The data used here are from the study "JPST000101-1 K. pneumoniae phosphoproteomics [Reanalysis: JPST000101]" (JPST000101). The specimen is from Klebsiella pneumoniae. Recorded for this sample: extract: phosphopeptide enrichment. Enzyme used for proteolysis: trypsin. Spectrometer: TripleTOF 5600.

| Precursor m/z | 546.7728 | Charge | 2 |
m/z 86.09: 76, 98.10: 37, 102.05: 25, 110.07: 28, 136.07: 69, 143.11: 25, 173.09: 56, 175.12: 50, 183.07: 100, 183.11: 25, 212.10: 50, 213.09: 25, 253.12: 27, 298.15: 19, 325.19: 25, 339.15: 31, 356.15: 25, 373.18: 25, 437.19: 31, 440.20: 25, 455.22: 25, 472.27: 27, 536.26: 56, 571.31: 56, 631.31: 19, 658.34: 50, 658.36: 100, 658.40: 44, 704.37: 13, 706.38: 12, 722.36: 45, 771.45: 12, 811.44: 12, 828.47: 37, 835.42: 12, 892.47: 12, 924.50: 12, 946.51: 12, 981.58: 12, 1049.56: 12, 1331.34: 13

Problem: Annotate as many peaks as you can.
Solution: immonium L/I 86.09 | a1 102.05 | a2 173.09 | y1 175.12 | y3-64 373.18 | y3 437.19 | y4 536.26 | y6-64 658.36 | y6 722.36 | y7-64 771.45 | y8-64 828.47 | y7 835.42 | y8 892.47

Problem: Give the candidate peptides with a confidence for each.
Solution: EAGLSVVM[+15.9949]DR
Probability: 99%

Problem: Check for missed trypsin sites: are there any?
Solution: None.

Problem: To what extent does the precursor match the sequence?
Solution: The error is +2.7 ppm relative to the theoretical m/z of 546.7713.

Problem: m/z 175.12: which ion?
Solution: m/z 175.12, ion y1, the last residue (R), charge 1+.